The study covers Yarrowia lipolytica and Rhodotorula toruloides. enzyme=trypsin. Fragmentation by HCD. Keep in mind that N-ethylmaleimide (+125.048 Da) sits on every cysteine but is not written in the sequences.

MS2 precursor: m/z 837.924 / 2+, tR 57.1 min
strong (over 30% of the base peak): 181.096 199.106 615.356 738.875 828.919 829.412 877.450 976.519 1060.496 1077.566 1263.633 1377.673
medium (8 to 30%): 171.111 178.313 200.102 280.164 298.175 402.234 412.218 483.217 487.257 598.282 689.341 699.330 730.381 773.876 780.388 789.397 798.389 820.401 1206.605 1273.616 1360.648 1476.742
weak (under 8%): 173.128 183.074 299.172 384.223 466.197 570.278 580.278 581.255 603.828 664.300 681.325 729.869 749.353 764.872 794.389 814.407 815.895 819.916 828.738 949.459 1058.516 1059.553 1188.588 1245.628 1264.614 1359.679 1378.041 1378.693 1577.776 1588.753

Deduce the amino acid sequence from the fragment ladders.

The precursor ion at m/z 837.924 carries charge 2+, so its neutral mass is 1673.833 Da.

y series, reading in from the C-terminus, initial value water plus a proton (19.018):
y? 402.234: +383.216 = residues left unassigned
y? 615.356: +213.122 = maybe G + R, or N + V; order not shown
y? 730.381: +115.025 = D
y? 877.450: +147.069 = F
y? 976.519: +99.069 = V
y? 1077.566: +101.047 = T
y? 1206.605: +129.039 = E
y? 1263.633: +57.028 = G
y? 1377.673: +114.040 = N
y? 1476.742: +99.069 = V
y? 1577.776: +101.034 = T
End of the y ladder to MH+: 97.06 = P

b-ion series, N-terminus onward, starting at 1.007 (a proton):
b2 199.106: +198.099 = maybe P + T; order not shown
b3 298.175: +99.069 = V
b4 412.218: +114.043 = N
b? 598.282: +186.064 = maybe W, or A + D, or E + G; order not shown
b? 699.330: +101.048 = T
b? 798.389: +99.059 = V
b? 1060.496: +262.107 = maybe D + F; order not shown
b? 1273.616: +213.120 = maybe G + R, or N + V; order not shown
Interval from the last b ion to the full peptide (MH+ less H2O): 383.21 = residues left unassigned

Reading, N- to C-terminus: PTVNGETVFD<gap 213.120><gap 383.216> (unresolved stretches are given as masses).

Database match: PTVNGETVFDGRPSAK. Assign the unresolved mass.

Gap 213.120 -> GR (213.123)
Gap 383.216 -> PSAK (383.217)
The peptide's calculated mass is 1673.837 Da.

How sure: 0.99
Interpreted peaks:
y6 615.356
y13 1377.673
prec-NH3++ 829.412
prec-H2O++ 828.919
y8 877.450
y10 1077.566
y12 1263.633
y14++ 738.875
y9 976.519
b2 199.106
b10 1060.496
b2-H2O 181.096
y7 730.381
y15++ 789.397
y14 1476.742
y11 1206.605
b3-H2O 280.164
y4 402.234
b4 412.218
b8-H2O 780.388
y13++ 689.341
b12 1273.616
a2 171.111
b6 598.282
b8 798.389
y13-NH3 1360.648
b3 298.175
b7 699.330
y14-H2O++ 729.869
b15++ 764.872
b7-H2O 681.325
y4-H2O 384.223
y12-H2O 1245.628
y15 1577.776
b6-NH3 581.255
y10-H2O 1059.553
y11-H2O 1188.588